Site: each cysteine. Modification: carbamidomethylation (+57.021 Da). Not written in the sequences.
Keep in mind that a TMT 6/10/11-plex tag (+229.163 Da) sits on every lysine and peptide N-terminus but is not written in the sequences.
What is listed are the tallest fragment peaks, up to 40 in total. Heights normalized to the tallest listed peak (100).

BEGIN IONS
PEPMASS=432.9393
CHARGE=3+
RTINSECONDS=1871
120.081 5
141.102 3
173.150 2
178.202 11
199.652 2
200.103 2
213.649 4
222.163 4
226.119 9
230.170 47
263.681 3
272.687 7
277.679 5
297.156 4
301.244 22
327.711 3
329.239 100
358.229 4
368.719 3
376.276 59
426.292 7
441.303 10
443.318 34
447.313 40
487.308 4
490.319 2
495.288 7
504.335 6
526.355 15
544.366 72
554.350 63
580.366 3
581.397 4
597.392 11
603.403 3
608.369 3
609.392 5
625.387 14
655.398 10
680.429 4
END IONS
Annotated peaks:
mz,ion
329.239,b(1)
544.366,y(3)
554.350,b(3)
376.276,y(1)
230.170,whole tag
447.313,y(2)
301.244,a(1)
526.355,a(3)
625.387,b(4)
597.392,a(4)
655.398,y(4)-17
226.119,int(PQ)
426.292,b(2)
272.687,y(3)^2
297.156,int(PQA)
200.103,int(QA)
Potential peptides:
1) VPQAQPAK (high)
PTMs: only the fixed ones | Elemental formula: C53[13C]8H103N13[15N]2O15 | Monoisotopic mass: 1295.7967 Da | Explained intensity: 78% | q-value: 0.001 | Protein: Double-stranded RNA-binding protein Staufen homolog 1 (Stau1, Q9Z108) | Location: 266-273 | Species: Mus musculus | Order not fixed by the main ion series: none

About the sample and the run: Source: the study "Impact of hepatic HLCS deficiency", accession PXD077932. Taxonomy: Mus musculus. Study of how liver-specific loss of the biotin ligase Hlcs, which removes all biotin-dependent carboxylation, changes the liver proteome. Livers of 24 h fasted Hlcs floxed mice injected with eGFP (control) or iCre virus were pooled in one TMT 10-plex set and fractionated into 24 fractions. Sample conditions: run type: fraction series; material: liver; genotype: Hlcs floxed; time: 24 h fasted; tmt mix: eGFP-injected control and iCre-injected Hlcs liver knockout; fraction: 5. The peptides come from proteins digested with trypsin. Data were collected with HCD fragmentation on Orbitrap Fusion Lumos.